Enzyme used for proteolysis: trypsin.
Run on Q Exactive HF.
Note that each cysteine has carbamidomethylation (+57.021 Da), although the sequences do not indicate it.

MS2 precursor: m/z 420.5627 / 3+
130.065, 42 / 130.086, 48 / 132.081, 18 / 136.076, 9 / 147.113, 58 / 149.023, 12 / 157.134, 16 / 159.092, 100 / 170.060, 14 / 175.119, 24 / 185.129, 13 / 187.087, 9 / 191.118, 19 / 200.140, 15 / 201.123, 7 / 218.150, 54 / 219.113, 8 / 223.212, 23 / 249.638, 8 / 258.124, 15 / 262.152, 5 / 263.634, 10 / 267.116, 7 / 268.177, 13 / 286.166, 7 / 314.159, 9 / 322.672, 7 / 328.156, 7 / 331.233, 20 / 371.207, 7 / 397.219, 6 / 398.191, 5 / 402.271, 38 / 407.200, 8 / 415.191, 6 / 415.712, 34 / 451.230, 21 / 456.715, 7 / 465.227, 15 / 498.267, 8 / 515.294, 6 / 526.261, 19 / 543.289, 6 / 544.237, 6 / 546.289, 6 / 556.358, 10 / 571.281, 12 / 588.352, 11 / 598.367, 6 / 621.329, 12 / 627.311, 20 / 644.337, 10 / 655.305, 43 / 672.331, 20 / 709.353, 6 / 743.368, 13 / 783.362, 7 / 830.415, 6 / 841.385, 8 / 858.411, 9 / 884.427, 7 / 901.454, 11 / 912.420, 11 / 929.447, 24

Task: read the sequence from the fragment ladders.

Precursor record: m/z 420.5627 | charge 3+ | neutral mass 1258.666 Da.

y series, read from the C-terminus, beginning at water plus a proton (19.018):
y1 147.113: +128.095 = K
y2 218.150: +71.037 = A
y3 331.233: +113.083 = L/I
y4 402.271: +71.038 = A
y5 588.352: +186.081 = W
Gap between the last y ion and the whole peptide (MH+): 671.32 = an open gap

Reading from the N-terminal end, the b series starts at a proton (1.007):
b(n) 543.289: +542.282 = an open gap
b(n) 672.331: +129.042 = E
b(n) 858.411: +186.080 = W
b(n) 929.447: +71.036 = A
Step from the last b ion to MH+ less water: 312.22 = a mass that would fit R + R

From these steps alone: <542.282>EWALAK. I and L are not distinguished.

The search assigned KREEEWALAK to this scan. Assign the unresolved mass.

542.282 = KREE (calculated 542.281)
Whole peptide: calculated 1258.667 Da, measured 1258.666.

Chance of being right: 99%
Annotated peaks: 130.086: y1-NH3, 147.113: y1, 157.134: internal AL-CO, 159.092: imm. W, 185.129: internal AL, 200.140: y2-H2O, 201.123: y2-NH3, 218.150: y2, 258.124: internal WA, 263.634: b4-NH3++, 268.177: b2-NH3, 286.166: y5-NH3++, 328.156: b5-NH3++, 331.233: y3, 371.207: internal WAL, 397.219: b3-NH3, 402.271: y4, 415.191: internal REE, 456.715: b7-NH3++, 465.227: b7++, 515.294: a4, 526.261: b4-NH3, 543.289: b4, 544.237: internal REEE, 588.352: y5, 644.337: a5, 655.305: b5-NH3, 672.331: b5, 830.415: a6, 841.385: b6-NH3, 858.411: b6, 901.454: a7, 912.420: b7-NH3, 929.447: b7